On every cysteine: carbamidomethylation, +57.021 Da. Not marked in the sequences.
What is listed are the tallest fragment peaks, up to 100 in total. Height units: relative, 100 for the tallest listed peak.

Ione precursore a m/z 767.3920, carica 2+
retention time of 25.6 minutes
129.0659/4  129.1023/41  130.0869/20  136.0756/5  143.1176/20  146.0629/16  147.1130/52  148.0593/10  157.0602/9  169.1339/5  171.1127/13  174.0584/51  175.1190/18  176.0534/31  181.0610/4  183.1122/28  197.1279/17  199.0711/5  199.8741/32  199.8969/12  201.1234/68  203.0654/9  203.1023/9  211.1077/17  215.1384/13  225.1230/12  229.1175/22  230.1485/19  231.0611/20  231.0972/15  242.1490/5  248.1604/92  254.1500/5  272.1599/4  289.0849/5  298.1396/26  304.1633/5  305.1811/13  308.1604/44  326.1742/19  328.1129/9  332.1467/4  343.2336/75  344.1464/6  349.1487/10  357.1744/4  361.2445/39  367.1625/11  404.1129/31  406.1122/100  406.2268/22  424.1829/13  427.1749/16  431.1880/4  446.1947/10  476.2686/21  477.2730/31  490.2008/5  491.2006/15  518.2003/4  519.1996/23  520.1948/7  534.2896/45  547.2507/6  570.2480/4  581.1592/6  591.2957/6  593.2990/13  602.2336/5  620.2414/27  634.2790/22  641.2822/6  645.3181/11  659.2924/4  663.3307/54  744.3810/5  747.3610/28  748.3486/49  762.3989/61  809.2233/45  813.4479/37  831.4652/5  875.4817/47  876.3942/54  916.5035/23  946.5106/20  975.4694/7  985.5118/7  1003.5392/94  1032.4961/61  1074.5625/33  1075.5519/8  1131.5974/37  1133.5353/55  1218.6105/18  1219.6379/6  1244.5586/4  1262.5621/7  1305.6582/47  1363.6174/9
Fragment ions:
147.1130  y1+ +K
305.1811  y3+ +SA
406.2268  y4+ +T
477.2730  y5+ +A
534.2896  y6+ +G
663.3307  y7+ +E
762.3989  y8+ +V
875.4817  y9+ +L
946.5106  y10+ +A
1003.5392  y11+ +G
1074.5625  y12+ +A
1131.5974  y13+ +G
1218.6105  y14+ +S
1305.6582  y15+ +S
229.1175  b2+ +EV
659.2924  b8+
129.1023  y1-H2O+
130.0869  y1-NH3+
645.3181  y7-H2O+
744.3810  y8-H2O+
985.5118  y11-H2O+
211.1077  b2-H2O+
298.1396  b3-H2O+
570.2480  b7-H2O+
641.2822  b8-H2O+
201.1234  a2+
242.1490  internal-GAL
357.1744  internal-VEGA
Ranked matches:
1) EVSSGAGALVEGATSAK | 0.99
Theoretical neutral mass: 1532.7682 Da
Precursor error: +0.8 ppm
Share of listed intensity explained: 36%
Cleavages seen: 14 of 16
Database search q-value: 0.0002
Protein match: Microtubule-associated protein futsch isoform X1 (LOC409051, A0A7M7L2Y3)
Position in protein: 4696-4712
Precursor neutral mass: 1532.769 Da
Order taken from the database: E1-V2, S15-A16

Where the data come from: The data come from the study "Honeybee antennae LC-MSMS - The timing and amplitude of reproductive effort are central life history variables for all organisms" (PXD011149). Organism of origin: Apis mellifera. The study asks why honey bees selected for royal jelly production raise far more queens, focusing on sensory differences in nurse bees. Antennal proteomes of nurse bees from unselected Italian bees and royal jelly bees (3 colonies each) were compared by label-free quantification. Protease: trypsin. For these measurements the instrument was Q Exactive.